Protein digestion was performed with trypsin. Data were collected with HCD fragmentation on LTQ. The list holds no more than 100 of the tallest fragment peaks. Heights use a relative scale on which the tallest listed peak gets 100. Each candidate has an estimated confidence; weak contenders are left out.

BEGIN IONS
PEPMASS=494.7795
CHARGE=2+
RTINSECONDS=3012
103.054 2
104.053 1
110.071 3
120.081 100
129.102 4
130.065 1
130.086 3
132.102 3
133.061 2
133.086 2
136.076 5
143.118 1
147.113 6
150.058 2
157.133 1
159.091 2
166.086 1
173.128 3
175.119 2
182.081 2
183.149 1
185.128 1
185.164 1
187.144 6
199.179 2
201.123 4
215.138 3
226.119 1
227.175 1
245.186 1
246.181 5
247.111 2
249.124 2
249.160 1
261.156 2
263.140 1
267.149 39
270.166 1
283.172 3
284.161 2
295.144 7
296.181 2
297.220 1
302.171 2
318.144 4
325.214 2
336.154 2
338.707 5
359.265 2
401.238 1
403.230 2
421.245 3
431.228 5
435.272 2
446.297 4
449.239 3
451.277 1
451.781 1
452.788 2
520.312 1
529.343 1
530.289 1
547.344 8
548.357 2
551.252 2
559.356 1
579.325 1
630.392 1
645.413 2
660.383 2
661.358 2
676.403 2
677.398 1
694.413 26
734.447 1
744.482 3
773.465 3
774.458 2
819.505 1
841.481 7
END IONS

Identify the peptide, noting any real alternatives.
{"FFFTSLVK": "confident, 99%"}

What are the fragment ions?
y1+ +K: 147.113
y2+ +V: 246.181
y3+ +L: 359.265
y4+ +S: 446.297
y5+ +T: 547.344
y6+ +F: 694.413
y7+ +F: 841.481
y7++: 421.245
b2+ +FF: 295.144
y1-H2O+: 129.102
y1-NH3+: 130.086
y4-NH3++: 215.138
y6-H2O+: 676.403
y6-H2O++: 338.707
a2+: 267.149
int SL-CO: 173.128
int SL: 201.123
int FT: 249.124
int TSL-H2O: 284.161
int TSL: 302.171
int FTS-H2O: 318.144
int FTS: 336.154
int TSLV: 401.238
int FTSL: 449.239
F immonium: 120.081

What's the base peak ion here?
m/z 120.081 corresponds to F immonium, i.e. the immonium ion of phenylalanine.

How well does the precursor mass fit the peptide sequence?
theoretical_mz=494.7788; error=+1.5 ppm.

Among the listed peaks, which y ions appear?
y1, y2, y3, y4, y5, y6 and y7.

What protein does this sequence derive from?
E3 ubiquitin-protein ligase UPL2 (UPL2, Q8H0T4), residues 1015 to 1022; the same sequence is also encoded elsewhere (other genes: 4).